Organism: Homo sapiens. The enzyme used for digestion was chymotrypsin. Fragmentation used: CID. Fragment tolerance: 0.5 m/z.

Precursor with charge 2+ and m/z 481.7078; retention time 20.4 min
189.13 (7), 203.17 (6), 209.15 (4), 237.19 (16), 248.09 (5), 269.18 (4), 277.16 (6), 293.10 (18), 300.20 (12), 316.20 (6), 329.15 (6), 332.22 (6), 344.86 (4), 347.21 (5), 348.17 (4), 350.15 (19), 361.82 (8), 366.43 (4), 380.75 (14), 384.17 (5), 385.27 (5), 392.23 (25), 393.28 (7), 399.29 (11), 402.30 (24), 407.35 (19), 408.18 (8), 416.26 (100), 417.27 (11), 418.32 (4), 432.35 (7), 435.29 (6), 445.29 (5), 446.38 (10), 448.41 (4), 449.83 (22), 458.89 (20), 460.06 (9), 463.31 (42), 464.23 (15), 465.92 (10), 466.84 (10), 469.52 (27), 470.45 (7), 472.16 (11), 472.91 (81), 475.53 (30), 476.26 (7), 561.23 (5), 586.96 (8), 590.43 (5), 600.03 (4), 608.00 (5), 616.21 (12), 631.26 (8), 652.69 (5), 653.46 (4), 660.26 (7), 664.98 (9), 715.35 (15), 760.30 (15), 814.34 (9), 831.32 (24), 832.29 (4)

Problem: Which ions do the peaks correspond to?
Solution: 416.26 -> b(7)++ | 472.91 -> prec-H2O++ | 831.32 -> b(7)+ | 760.30 -> b(6)+ | 715.35 -> y(6)+ | 380.75 -> b(6)++ | 616.21 -> y(5)+ | 631.26 -> b(5)+ | 476.26 -> b(4)-H2O+ | 203.17 -> y(2)+ | 332.22 -> y(3)+ | 329.15 -> b(3)-H2O+ | 248.09 -> b(2)+ | 347.21 -> b(3)+ | 832.29 -> b(7)+ iso1

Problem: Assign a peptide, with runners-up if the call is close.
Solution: C[Carbamidomethyl]SVM[Oxidation]HEAL
Reliability: 99%

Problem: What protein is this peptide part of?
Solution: Immunoglobulin gamma-1 heavy chain (P0DOX5), residues 427 to 434 (other genes whose proteins hold it: 4).

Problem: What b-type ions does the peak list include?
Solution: b2, b3, b5, b6 and b7.

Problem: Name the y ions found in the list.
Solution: y2, y3, y5 and y6.

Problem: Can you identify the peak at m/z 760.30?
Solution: m/z 760.30 is labelled b(6)+, which refers to the first 6 residues (CSVMHE), charge 1+.